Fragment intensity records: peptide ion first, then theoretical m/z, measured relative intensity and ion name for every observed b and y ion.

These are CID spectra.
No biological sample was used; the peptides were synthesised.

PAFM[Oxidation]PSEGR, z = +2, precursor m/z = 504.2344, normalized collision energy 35
169.097 13 b2+
175.119 2 y1+
232.140 17 y2+
316.166 16 b3+
346.655 3 y6++
361.183 2 y3+
420.189 17 y7++
448.215 3 y4+
455.708 7 y8++
463.201 46 b4+
545.268 100 y5+
560.254 2 b5+
692.303 21 y6+
776.328 12 b7+
839.372 32 y7+
910.409 7 y8+

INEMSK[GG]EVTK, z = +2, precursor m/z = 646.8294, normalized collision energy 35
228.134 21 b2+
248.160 16 y2+
347.229 12 y3+
357.177 35 b3+
403.224 2 y6++
468.745 2 y7++
476.271 29 y4+
488.217 10 b4+
533.266 16 y8++
573.777 3 b9++
575.249 4 b5+
590.287 89 y9++
718.409 32 y5+
805.441 100 y6+
817.387 11 b6+
936.482 74 y7+
946.430 10 b7+
1045.498 20 b8+
1065.525 69 y8+
1146.546 16 b9+
1179.567 6 y9+

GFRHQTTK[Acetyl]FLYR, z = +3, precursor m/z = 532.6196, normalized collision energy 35
175.119 5 y1+
205.097 2 b2+
226.137 1 y3++
249.632 4 b4++
299.671 3 y4++
313.662 22 b5++
338.182 26 y2+
361.198 8 b3+
364.185 31 b6++
384.724 8 y5++
414.709 20 b7++
435.248 8 y6++
451.266 33 y3+
485.771 9 y7++
498.257 49 b4+
499.762 70 b8++
549.801 4 y8++
573.296 25 b9++
598.335 100 y4+
618.330 10 y9++
626.316 13 b5+
629.838 20 b10++
696.381 14 y10++
711.370 14 b11++
727.363 7 b6+
768.440 48 y5+
769.915 15 y11++
828.411 5 b7+
869.488 37 y6+
970.536 19 y7+
998.517 2 b8+

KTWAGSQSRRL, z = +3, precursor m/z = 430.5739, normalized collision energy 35
230.150 1 b2+
402.228 6 y7++
416.229 1 b3+
437.746 8 y8++
530.786 48 y9++
531.336 26 y4+
581.310 100 y10++

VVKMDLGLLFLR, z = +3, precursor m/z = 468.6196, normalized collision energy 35
175.119 2 y1+
199.144 6 b2+
218.139 1 y3++
274.681 28 y4++
288.203 15 y2+
327.239 3 b3+
331.223 8 y5++
343.699 2 b6++
359.734 5 y6++
372.210 3 b7++
416.276 1 y7++
428.752 48 b8++
435.271 100 y3+
485.294 53 b9++
548.355 62 y4+
558.828 4 b10++
573.307 2 b5+
603.357 28 y10++
615.370 3 b11++
652.892 4 y11++
661.440 4 y5+
686.391 6 b6+
718.461 3 y6+
743.412 17 b7+
856.496 33 b8+
969.580 2 b9+